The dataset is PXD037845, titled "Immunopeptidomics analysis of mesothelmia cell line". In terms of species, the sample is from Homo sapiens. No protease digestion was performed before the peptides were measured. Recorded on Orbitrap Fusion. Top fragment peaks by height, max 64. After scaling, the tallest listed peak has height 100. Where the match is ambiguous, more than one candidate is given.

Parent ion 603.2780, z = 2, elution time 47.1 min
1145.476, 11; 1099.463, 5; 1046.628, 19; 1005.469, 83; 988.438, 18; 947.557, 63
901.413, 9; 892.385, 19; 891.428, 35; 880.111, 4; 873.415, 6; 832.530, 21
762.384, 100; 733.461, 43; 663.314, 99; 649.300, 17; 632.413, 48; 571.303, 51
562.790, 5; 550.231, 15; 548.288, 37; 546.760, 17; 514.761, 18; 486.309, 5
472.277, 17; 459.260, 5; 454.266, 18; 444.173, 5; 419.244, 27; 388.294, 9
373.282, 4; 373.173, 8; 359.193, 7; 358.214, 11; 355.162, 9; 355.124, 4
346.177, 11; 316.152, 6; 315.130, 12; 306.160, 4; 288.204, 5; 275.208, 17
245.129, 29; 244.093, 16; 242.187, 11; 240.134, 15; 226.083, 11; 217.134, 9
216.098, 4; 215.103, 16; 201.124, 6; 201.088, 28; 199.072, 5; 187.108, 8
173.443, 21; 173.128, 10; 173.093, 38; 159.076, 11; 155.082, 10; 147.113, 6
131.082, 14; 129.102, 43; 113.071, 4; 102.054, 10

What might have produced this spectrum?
{"AENEVDEMRI": "confident"}

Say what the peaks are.
288.204 [y2], 419.244 [y3], 548.288 [y4], 663.314 [y5], 762.384 [y6], 891.428 [y7], 1005.469 [y8], 201.088 [b2], 315.130 [b3], 444.173 [b4], 873.415 [y7-H2O], 988.438 [y8-NH3], 173.093 [a2], 102.054 [imm(E)]
Another precursor seems to contribute: GTVDVTPFIKK (2+), giving 147.113 [y1], 159.076 [b2], 275.208 [y2], 373.173 [b4], 388.294 [y3], 632.413 [y5], 733.461 [y6], 832.530 [y7], 947.557 [y8], 1046.628 [y9]